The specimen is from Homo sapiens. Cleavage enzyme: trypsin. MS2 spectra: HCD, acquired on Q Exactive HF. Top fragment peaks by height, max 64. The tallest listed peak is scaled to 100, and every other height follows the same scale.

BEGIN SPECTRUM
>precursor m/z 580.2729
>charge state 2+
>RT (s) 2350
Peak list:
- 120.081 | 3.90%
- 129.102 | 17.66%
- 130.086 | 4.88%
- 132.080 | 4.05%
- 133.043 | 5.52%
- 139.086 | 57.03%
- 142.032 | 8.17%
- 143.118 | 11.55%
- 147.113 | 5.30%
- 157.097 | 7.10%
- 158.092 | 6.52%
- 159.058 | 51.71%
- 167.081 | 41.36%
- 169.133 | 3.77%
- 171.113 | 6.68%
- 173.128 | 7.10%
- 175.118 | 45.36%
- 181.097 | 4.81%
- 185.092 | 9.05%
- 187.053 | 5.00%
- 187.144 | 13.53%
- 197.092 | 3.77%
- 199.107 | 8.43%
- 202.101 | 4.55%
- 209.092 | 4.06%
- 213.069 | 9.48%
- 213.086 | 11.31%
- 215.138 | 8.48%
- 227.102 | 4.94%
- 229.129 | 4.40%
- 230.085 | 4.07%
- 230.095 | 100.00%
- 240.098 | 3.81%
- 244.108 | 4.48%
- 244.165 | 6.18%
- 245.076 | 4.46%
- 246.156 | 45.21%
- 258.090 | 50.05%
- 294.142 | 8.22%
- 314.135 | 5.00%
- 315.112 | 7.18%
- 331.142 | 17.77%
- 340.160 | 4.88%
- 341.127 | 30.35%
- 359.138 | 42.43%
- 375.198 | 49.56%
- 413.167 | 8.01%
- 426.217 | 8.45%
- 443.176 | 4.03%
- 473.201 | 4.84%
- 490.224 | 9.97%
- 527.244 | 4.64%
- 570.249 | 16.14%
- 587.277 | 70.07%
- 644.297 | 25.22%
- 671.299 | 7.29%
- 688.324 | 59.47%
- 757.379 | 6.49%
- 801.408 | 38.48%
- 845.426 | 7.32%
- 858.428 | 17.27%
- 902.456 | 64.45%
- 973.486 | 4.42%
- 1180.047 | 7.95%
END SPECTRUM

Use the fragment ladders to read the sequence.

Converting the precursor at m/z 580.2729 (2+) to neutral mass gives 1158.531 Da.

y series | from C-terminus | start H2O + H+ (19.018):
y1 175.118: +156.100 = R
y2 246.156: +71.038 = A
y3 375.198: +129.042 = E
y4 490.224: +115.026 = D
y5 587.277: +97.053 = P
y6 688.324: +101.047 = T
y7 801.408: +113.084 = L/I
y8 902.456: +101.048 = T
y9 973.486: +71.030 = A
Delta mass, final y ion to intact peptide (MH+): 186.05 = possibly A + D, or E + G

b series, reading in from the N-terminus, initial value a proton (1.007):
b(n) 187.053: +186.046 = possibly A + D, or E + G
b(n) 258.090: +71.037 = A
b(n) 359.138: +101.048 = T

Sequence with mass gaps: (186.046 Da)ATLTPDEAR. Mass does not tell L from I, so L stands for either.

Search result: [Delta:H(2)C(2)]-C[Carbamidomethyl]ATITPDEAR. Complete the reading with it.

186.046: [Delta:H(2)C(2)]-C[Carbamidomethyl], 186.046 by calculation
Whole peptide: calculated 1158.534 Da, measured 1158.531.

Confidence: 0.90
Peak identities: 133.043 [imm C(cam)] | 158.092 [y1-NH3] | 159.058 [a1] | 171.113 [int TP-CO] | 175.118 [y1] | 181.097 [int TP-H2O] | 185.092 [int PD-CO] | 187.053 [b1] | 187.144 [int TI-CO] | 199.107 [int TP] | 213.086 [int PD] | 215.138 [int TI] | 229.129 [y2-NH3] | 230.095 [a2] | 245.076 [int DE] | 246.156 [y2] | 258.090 [b2] | 294.142 [y5(2+)] | 314.135 [int TPD] | 331.142 [a3] | 341.127 [b3-H2O] | 359.138 [b3] | 375.198 [y3] | 413.167 [int PDEA] | 443.176 [int TPDE] | 473.201 [y4-NH3] | 490.224 [y4] | 570.249 [y5-NH3] | 587.277 [y5] | 671.299 [y6-NH3] | 688.324 [y6] | 801.408 [y7] | 902.456 [y8] | 973.486 [y9]